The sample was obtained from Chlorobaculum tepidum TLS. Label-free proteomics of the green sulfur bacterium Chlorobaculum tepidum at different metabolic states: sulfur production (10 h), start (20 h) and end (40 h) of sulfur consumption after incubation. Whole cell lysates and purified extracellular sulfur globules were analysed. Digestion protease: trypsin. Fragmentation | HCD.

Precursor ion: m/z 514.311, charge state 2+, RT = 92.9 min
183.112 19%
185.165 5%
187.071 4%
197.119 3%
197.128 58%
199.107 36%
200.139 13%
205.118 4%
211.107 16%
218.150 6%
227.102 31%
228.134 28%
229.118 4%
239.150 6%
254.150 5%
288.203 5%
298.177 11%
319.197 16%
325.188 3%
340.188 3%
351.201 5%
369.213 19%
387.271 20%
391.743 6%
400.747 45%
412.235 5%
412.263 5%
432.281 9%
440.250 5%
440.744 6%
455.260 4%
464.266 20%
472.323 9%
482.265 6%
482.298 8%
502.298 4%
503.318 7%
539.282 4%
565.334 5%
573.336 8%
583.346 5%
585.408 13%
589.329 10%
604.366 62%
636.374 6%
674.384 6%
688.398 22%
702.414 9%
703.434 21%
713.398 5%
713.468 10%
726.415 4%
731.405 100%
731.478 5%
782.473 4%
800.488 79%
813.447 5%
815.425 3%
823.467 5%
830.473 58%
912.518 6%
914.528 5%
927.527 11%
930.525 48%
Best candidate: INPVTAITAK [firm, 99%]
Share of listed intensity explained: 37%; Bond coverage: 8 of 9; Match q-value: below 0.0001; Protein: Heterodisulfide reductase, subunit C/succinate dehydrogenase, subunit C (CT1245, Q8KD12); Location: 160-169; Neutral mass: 1026.607 Da; Order not fixed by the main ion series: A9-K10
What each peak is: 200.139: a2; 211.107: b2-17; 218.150: y2; 228.134: b2; 298.177: int. PVT; 319.197: y3; 325.188: b3; 369.213: int. PVTA; 391.743: y8-18^2+; 400.747: y8^2+; 432.281: y4; 482.298: int. PVTAI; 503.318: y5; 583.346: int. PVTAIT; 604.366: y6; 703.434: y7; 782.473: y8-18; 800.488: y8; 914.528: y9